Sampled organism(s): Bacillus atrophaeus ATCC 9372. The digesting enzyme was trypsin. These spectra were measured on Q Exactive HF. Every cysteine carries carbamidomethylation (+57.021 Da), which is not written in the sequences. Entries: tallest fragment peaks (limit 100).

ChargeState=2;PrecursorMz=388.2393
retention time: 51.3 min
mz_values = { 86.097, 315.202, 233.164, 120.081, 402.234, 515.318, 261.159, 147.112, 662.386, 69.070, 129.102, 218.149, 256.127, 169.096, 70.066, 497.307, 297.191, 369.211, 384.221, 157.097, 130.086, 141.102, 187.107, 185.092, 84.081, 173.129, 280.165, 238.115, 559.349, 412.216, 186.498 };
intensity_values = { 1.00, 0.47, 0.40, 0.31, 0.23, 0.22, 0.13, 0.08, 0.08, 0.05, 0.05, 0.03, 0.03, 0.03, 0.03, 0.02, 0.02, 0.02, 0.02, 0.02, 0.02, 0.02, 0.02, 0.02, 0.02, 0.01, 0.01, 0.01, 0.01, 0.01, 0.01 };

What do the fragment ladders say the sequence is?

The precursor sits at m/z 388.2393 with charge 2+, so the neutral mass is 774.464 Da.

From the C-terminus, the y series, with water plus one proton (19.018) as its origin:
y1 147.112: +128.094 = K
y2 218.149: +71.037 = A
y3 315.202: +97.053 = P
y4 402.234: +87.032 = S
y5 515.318: +113.084 = L/I
y6 662.386: +147.068 = F
From the last y ion to the intact peptide (MH+): 113.09 = L/I

Record: peptide IFISPAK, matched; mass 774.464 Da, calculated. These steps cannot tell L from I.

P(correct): 99%
Fragment ions: 86.097 = L/I immonium, 315.202 = y3, 233.164 = a2, 120.081 = F immonium, 402.234 = y4, 515.318 = y5, 261.159 = b2, 147.112 = y1, 662.386 = y6, 129.102 = y1-18, 218.149 = y2, 256.127 = SPA internal, 169.096 = PA internal, 70.066 = P immonium, 497.307 = y5-18, 297.191 = y3-18, 369.211 = ISPA internal, 384.221 = y4-18, 157.097 = SP-28 internal, 130.086 = y1-17, 141.102 = PA-28 internal, 185.092 = SP internal, 84.081 = K-17 immonium